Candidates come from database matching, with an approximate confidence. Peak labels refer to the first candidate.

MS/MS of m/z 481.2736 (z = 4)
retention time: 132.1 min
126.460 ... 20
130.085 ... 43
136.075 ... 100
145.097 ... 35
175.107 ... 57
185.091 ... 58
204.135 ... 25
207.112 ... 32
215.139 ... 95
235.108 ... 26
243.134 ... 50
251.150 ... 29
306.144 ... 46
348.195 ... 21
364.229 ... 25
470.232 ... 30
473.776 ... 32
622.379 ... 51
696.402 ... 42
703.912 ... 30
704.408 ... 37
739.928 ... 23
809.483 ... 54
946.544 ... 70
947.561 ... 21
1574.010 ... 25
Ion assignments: 130.09 (y1-NH3); 136.08 (immonium Y); 204.14 (y2); 207.11 (AY-CO internal); 215.14 (a2); 235.11 (AY internal); 243.13 (b2); 251.15 (LH internal); 306.14 (AYA internal); 470.23 (y4); 473.78 (y8^2); 622.38 (y11^2); 696.40 (y6); 703.91 (y12^2); 704.41 (y12^2 iso1); 809.48 (y7); 946.54 (y8)
Proposed peptide: IETTAYALLHLLLHEGK - confident
Chemical formula: C89H144N22O25
Monoisotopic mass: 1921.0673 Da
Precursor error: -1.0 ppm
Matched intensity: 74%
Bonds covered: 8 of 16
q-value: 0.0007
Neutral mass: 1921.065 Da
Residues whose order the peaks leave open: I1-E2, T3-A5, A7-L9, H14-E15, G16-K17

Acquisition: The specimen is from Homo sapiens. Experimental condition: material: L-PRF conditioned medium; extract: conditioned medium, 3 kDa ultrafiltration. Cleaved with trypsin. Run on LTQ Orbitrap Elite, fragmented with HCD.